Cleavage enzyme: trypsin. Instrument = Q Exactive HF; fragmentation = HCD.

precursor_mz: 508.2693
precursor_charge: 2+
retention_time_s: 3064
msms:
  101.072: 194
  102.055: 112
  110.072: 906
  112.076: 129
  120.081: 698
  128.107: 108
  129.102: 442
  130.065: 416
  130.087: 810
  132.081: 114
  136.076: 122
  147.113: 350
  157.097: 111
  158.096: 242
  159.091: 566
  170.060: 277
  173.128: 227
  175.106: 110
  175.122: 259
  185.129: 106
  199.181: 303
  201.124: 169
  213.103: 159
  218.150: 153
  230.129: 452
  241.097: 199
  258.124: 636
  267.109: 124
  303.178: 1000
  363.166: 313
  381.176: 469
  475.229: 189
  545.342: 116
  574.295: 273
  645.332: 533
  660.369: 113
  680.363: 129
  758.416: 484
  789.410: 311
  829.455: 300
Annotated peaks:
  101.072 Imm-Q
  159.091 Imm-W
  175.122 y1
  230.129 a2
  258.124 b2
  303.178 y2
  475.229 y4
  574.295 y5
  645.332 y6
  758.416 y7
  829.455 y8
Ranking: {"WAIAVGDQR": 0.99}
PTMs: none
Elemental formula: C45H70N14O13
Theoretical neutral mass: 1014.5247 Da
Explained intensity: 38%
Precursor neutral mass: 1014.524 Da
Order not fixed by the main ion series: G6-D7